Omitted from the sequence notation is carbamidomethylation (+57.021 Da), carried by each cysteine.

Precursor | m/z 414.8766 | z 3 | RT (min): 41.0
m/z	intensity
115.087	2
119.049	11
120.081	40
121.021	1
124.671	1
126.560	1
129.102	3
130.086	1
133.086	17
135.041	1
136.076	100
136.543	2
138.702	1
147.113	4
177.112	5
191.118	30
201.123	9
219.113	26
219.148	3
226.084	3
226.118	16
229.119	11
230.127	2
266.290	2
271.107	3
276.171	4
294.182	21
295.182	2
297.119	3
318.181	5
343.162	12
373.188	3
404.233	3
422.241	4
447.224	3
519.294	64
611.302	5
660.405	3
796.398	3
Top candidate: AFVENYPQFK
How sure: 99%
Mods: none
Calculated monoisotopic mass: 1241.6081 Da
Precursor mass error: -0.1 ppm
Intensity explained: 84%
Bonds covered: 7 of 9
Protein's organism: Homo sapiens
Precursor neutral mass: 1241.608 Da
Assigned peaks: 136.076 = imm(Y); 519.294 = y4; 120.081 = imm(F); 191.118 = a2; 219.113 = b2; 294.182 = y2; 226.118 = internal PQ; 343.162 = internal VEN; 229.119 = internal VE; 201.123 = internal VE-28; 318.181 = b3; 422.241 = y3; 276.171 = y2-18; 147.113 = y1; 373.188 = internal PQF; 796.398 = y6; 129.102 = y1-18; 447.224 = b4; 404.233 = y3-18; 130.086 = y1-17

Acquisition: The sample material stems from Homo sapiens. Digestion enzyme: trypsin. Dissociation method: HCD.